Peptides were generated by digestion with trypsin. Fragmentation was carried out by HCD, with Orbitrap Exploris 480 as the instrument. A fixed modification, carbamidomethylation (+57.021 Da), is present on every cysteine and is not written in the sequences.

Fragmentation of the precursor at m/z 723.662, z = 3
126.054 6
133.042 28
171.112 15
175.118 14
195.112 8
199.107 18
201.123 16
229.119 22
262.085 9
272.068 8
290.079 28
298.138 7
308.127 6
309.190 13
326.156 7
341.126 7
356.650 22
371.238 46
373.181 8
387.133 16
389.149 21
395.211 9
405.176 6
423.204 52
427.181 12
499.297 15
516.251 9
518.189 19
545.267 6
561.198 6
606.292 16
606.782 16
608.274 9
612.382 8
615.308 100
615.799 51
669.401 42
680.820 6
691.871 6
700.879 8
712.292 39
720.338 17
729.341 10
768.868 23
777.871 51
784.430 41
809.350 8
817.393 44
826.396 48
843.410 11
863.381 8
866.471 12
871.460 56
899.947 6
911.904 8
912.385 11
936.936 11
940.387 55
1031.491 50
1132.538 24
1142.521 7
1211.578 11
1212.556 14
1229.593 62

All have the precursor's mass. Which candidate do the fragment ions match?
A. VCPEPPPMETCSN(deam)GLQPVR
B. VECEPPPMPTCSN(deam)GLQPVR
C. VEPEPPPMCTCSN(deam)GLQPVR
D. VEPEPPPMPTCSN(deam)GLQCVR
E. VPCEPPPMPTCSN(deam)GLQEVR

The answer is B, VECEPPPMPTCSN(deam)GLQPVR. Count of matched b and y ions: 10 for A, 21 for B, 12 for C, 3 for D and 1 for E.

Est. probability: 0.99
Peak identities: y11 (1229.593), y8 (871.460), b8 (940.387), internal PPPM (423.204), y14 2+ (777.871), y9 (1031.491), y15 2+ (826.396), y3 (371.238), y15-H2O 2+ (817.393), y6 (669.401), y7 (784.430), b6 (712.292), imm. C(cam) (133.042), internal EC (290.079), y10 (1132.538), y14-H2O 2+ (768.868), b2 (229.119), b3 (389.149), b4 (518.189), internal PT (199.107), y13-H2O 2+ (720.338), y11-NH3 2+ (606.782), y11-H2O 2+ (606.292), internal CEP (387.133), a2 (201.123), y4 (499.297), internal GL (171.112), y1 (175.118), y11-NH3 (1212.556), y11-H2O (1211.578), y13 2+ (729.341), y9 2+ (516.251), internal TC (262.085), internal EC-H2O (272.068), internal PP (195.112), y5 (612.382), b7 (809.350), internal PTCSN(deam) (561.198), y12 2+ (680.820)